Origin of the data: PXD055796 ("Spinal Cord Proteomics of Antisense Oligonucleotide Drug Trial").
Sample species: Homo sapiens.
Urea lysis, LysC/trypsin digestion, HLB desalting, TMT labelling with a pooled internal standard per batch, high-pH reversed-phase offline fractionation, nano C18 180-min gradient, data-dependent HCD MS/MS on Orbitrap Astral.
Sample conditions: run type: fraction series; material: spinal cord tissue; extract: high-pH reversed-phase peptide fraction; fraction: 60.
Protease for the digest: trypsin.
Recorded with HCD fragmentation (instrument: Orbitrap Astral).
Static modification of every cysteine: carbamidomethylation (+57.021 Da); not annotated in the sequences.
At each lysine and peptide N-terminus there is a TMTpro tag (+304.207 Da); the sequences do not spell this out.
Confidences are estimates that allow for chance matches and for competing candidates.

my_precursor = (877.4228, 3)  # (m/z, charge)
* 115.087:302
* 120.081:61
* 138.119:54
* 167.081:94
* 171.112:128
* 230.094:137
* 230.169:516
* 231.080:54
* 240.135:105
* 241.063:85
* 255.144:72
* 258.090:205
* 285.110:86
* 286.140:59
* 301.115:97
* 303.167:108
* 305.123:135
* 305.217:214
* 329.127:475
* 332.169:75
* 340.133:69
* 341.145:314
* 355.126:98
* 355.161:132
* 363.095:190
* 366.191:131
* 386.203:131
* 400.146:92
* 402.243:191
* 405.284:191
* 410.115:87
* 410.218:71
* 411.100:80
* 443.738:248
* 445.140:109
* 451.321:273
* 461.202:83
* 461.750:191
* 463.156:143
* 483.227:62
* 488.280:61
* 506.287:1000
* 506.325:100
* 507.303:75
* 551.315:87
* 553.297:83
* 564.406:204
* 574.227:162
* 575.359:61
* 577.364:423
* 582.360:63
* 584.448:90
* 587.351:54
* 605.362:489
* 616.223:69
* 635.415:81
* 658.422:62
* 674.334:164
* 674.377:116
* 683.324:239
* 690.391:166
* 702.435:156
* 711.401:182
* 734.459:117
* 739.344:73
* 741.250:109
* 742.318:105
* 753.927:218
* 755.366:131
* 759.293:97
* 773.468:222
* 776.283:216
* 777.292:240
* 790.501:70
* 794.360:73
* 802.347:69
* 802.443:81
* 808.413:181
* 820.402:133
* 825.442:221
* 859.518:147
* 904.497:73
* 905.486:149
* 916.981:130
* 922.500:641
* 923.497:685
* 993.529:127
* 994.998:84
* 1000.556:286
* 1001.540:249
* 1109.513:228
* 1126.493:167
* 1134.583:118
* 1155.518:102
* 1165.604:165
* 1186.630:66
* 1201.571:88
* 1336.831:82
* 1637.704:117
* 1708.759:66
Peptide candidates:
1. NSVPTSQCSDPCAPNEMK | 0.99
PTMs: only the fixed ones
Elemental formula: C95[13C]14H178N26[15N]4O38S3
Matched intensity: 45%
Measured neutral mass: 2629.247 Da
Residues the ladder does not order: N1-S2, P4-S9, D10-C12
Peak identities:
286.140	int PTS
329.127	int PCA
341.145	int PNE
363.095	int CSD
451.321	y1
461.750	y5++
463.156	int SQCS
488.280	b2-H2O
506.287	b2
574.227	int PTSQC
577.364	a3
582.360	y2
587.351	b3-H2O
605.362	b3
674.334	y9-H2O++
683.324	y9++
711.401	y3
808.413	y4-NH3
825.442	y4
904.497	y5-H2O
905.486	y5-NH3
922.500	y5
923.497	y5 isotope
993.529	y6
1000.556	b7-H2O
1001.540	b7-NH3
1637.704	b12
1708.759	b13